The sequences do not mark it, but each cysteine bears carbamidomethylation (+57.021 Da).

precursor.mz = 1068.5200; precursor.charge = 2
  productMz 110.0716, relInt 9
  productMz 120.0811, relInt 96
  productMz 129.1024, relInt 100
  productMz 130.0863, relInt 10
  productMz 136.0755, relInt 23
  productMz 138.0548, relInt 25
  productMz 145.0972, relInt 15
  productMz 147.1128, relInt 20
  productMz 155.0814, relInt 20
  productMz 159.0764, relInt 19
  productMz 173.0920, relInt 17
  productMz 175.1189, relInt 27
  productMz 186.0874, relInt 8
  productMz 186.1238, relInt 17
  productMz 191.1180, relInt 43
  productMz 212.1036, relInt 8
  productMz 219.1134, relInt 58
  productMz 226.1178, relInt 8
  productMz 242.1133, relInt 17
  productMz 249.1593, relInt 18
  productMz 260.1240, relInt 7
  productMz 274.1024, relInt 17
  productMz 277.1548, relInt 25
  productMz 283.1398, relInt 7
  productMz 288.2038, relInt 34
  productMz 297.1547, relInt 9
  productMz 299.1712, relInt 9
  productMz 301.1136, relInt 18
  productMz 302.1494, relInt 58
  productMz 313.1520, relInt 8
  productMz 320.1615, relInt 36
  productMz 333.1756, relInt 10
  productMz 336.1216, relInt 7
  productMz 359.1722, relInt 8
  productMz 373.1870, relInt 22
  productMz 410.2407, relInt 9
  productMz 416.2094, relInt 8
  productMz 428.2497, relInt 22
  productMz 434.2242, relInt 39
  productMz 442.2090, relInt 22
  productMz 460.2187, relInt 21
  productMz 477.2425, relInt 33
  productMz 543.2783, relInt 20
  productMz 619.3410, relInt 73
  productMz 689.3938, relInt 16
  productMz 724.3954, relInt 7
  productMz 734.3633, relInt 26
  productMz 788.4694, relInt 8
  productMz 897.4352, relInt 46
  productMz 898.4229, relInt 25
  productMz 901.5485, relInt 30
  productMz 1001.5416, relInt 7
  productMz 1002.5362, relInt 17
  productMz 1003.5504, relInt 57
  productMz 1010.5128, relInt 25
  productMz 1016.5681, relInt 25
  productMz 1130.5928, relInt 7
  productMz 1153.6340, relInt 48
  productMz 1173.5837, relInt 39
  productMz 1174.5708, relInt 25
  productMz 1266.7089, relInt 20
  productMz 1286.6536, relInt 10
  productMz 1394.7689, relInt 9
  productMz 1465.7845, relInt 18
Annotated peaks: 120.0811 [imm. F] | 129.1024 [y1-H2O] | 130.0863 [y1-NH3] | 136.0755 [imm. Y] | 145.0972 [int AT-CO] | 147.1128 [y1] | 155.0814 [int AT-H2O] | 159.0764 [int AS] | 173.0920 [int AT] | 186.0874 [int GQ] | 186.1238 [int GK] | 191.1180 [a2] | 219.1134 [b2] | 242.1133 [int TAS-H2O] | 249.1593 [int IY-CO] | 260.1240 [int TAS] | 274.1024 [int SAD] | 277.1548 [int IY] | 299.1712 [int GQI] | 301.1136 [int DGQ] | 302.1494 [b3-H2O] | 320.1615 [b3] | 333.1756 [y3] | 336.1216 [int YDG] | 373.1870 [b4-H2O] | 416.2094 [y4-H2O] | 434.2242 [y4] | 460.2187 [b5-H2O] | 619.3410 [y6] | 734.3633 [y7] | 897.4352 [y8] | 1010.5128 [y9] | 1173.5837 [y10] | 1286.6536 [y11]
Potential peptides:
1. FATASADGQIYIYDGKTGEK as its M+1 isotope, 0.90
Modified residues: none; Chemical formula: C95H143N23O33; Source protein: WD repeat-containing protein 1 (WDR1, O75083); Protein positions: 204-223; Organism: Homo sapiens; Measured neutral mass: 2135.025 Da (M+1 peak)

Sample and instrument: Source species: Homo sapiens. Conditions of this sample: material: primary fibroblasts; treatment: untreated control; extract: cytoplasmic fraction; method: LC-MS/MS data-dependent, Q Exactive, label-free. The enzyme used for digestion was trypsin. The peptide ions were fragmented by HCD.